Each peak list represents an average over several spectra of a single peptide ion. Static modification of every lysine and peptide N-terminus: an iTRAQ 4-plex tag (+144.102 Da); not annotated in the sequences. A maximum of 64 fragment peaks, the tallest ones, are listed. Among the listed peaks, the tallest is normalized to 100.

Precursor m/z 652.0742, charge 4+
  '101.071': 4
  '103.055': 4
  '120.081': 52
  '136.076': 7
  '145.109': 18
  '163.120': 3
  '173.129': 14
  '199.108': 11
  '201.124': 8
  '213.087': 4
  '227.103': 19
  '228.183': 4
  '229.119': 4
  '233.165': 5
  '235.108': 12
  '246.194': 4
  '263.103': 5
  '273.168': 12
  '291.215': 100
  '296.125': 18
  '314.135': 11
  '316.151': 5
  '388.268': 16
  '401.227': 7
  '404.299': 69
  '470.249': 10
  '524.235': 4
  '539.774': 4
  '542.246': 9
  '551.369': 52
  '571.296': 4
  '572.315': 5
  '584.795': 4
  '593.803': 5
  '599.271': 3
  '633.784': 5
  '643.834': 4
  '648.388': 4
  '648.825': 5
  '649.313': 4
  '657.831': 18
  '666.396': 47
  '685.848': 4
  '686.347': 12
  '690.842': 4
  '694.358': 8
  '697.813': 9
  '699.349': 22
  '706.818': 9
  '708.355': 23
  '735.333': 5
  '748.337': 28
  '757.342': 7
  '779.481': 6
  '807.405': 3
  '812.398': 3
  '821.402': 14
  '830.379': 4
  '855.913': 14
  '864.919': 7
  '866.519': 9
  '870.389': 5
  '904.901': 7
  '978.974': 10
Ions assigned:
* 291.22 = y1
* 404.30 = y2
* 551.37 = y3
* 666.40 = y4
* 779.48 = y5
* 866.52 = y6
* 273.17 = b1
* 401.23 = b2
* 599.27 = b9++
* 706.82 = b11++
* 757.34 = b12++
* 870.39 = b14++
* 648.39 = y4-H2O
* 470.25 = b3-H3PO4
* 571.30 = b4-H3PO4
* 830.38 = b7-H3PO4
* 593.80 = b10-H3PO4++
* 633.78 = b10-H2O++
* 657.83 = b11-H3PO4++
* 697.81 = b11-H2O++
* 708.36 = b12-H3PO4++
* 748.34 = b12-H2O++
* 821.40 = b14-H3PO4++
* 864.92 = b15-H3PO4++
* 904.90 = b15-H2O++
* 978.97 = b17-H3PO4++
* 173.13 = int. LS-CO
* 199.11 = int. TP
* 201.12 = int. LS
* 227.10 = int. PE
* 229.12 = int. LD
* 235.11 = int. DF-CO
* 263.10 = int. DF
* 296.13 = int. PES-H2O
* 314.14 = int. PES
* 316.15 = int. SLD
* 542.25 = int. PESLD
* 101.07 = Imm-Q
* 120.08 = Imm-F
* 145.11 = whole tag
Best hit: QQS[Phospho]TGSDRLSQTPESLDFLK (confidence 70%); else QQSTGS[Phospho]DRLSQTPESLDFLK (confidence 10%); else QQST[Phospho]GSDRLSQTPESLDFLK (confidence 10%)
The site of the modification is ambiguous.

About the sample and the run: The sample material stems from Mus musculus. Fragmentation was carried out by HCD.